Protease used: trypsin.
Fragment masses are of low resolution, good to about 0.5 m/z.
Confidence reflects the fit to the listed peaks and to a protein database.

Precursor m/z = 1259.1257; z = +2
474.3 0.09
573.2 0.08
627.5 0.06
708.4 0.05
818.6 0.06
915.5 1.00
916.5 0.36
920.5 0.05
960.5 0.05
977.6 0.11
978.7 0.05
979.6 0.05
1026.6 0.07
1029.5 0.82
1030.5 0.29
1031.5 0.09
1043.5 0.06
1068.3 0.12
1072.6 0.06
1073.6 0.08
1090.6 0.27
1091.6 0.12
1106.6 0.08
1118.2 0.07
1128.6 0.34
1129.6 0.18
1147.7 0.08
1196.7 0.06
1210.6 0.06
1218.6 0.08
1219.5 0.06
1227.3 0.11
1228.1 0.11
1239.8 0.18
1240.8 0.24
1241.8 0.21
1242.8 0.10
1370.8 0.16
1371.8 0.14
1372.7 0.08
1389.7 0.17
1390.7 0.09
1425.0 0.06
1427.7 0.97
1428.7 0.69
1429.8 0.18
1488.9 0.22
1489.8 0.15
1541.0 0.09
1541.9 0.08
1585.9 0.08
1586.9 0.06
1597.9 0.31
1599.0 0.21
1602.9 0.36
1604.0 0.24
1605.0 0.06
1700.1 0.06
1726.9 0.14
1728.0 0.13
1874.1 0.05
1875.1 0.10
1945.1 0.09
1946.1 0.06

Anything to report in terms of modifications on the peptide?
Yes: oxidation on M7.

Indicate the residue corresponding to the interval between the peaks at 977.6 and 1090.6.
Subtraction gives 113.0, which matches the residue mass of leucine or isoleucine (L/I) (113.1).

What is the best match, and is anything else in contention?
IGIVNFM[+15.9949]EGIGLEVNPNMVDSPR
Certainty: 99%
Close rivals: -

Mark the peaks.
915.5: y8+ | 1427.7: y13+ | 1029.5: y9+ | 1428.7: y13+ iso1 | 916.5: y8+ iso1 | 1602.9: b15+ | 1128.6: y10+ | 1597.9: y15+ | 1030.5: y9+ iso1 | 1090.6: b10+ | 1604.0: b15+ iso1 | 1488.9: b14+ | 1599.0: y15+ iso1 | 1239.8: y11-H2O+ | 1389.7: b13+ | 1370.8: y12+ | 1489.8: b14+ iso1 | 1726.9: y16+ | 1728.0: y16+ iso1 | 1091.6: b10+ iso1 | 1068.3: y19++ | 977.6: b9+ | 1541.0: y14+ | 1390.7: b13+ iso1 | 1945.1: b18+ | 474.3: y4+ | 1585.9: b15-NH3+ | 1147.7: b11+ | 573.2: y5+ | 1541.9: y14+ iso1 | 1073.6: b10-NH3+ | 1946.1: b18+ iso1 | 818.6: y7+ | 1072.6: b10-H2O+ | 1586.9: b15-NH3+ iso1 | 1700.1: b16+ | 627.5: b6-NH3+ | 920.5: b8+ | 960.5: b9-NH3+ | 978.7: b9+ iso1 | 1874.1: y17+

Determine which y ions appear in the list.
y4, y5, y7, y8, y9, y10, y12, y13, y14, y15, y16, y17 and y19.